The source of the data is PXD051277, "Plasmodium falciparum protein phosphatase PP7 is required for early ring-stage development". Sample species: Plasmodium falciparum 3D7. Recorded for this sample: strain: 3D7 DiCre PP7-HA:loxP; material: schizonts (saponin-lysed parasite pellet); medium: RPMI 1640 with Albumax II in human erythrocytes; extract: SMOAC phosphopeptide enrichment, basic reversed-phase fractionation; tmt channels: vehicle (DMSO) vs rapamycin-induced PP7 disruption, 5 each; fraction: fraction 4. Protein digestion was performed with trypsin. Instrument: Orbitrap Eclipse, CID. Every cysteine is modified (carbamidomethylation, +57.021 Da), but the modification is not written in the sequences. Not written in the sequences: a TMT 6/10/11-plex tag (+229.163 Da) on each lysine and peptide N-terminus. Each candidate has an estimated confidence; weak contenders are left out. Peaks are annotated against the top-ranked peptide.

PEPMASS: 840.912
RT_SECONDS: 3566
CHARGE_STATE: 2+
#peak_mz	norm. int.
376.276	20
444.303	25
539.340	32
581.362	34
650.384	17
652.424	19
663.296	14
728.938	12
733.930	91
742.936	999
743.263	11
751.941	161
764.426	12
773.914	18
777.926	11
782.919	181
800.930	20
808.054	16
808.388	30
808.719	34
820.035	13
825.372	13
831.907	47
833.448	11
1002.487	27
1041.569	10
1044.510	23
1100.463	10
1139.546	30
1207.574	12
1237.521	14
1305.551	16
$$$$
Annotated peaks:
376.276  y1
444.303  b2
539.340  y2
581.362  b3
650.384  b4-98
652.424  y3
764.426  b5-98
831.907  precursor-18^2
1002.487  y6-98
1044.510  b7-98
1100.463  y6
1139.546  y7-98
1207.574  b8-98
1237.521  y7
1305.551  b8
Hits: {"TIHS[+79.9663]NS[+79.9663]IYK": "secure, 99%"}
Matched intensity: 17% | Bonds covered: 5 of 8 | From protein: AP2 domain transcription factor (PF3D7_0604100, C6KSN9) | Protein positions: 1828-1836 | Protein's organism: Plasmodium falciparum | Measured neutral mass: 1679.809 Da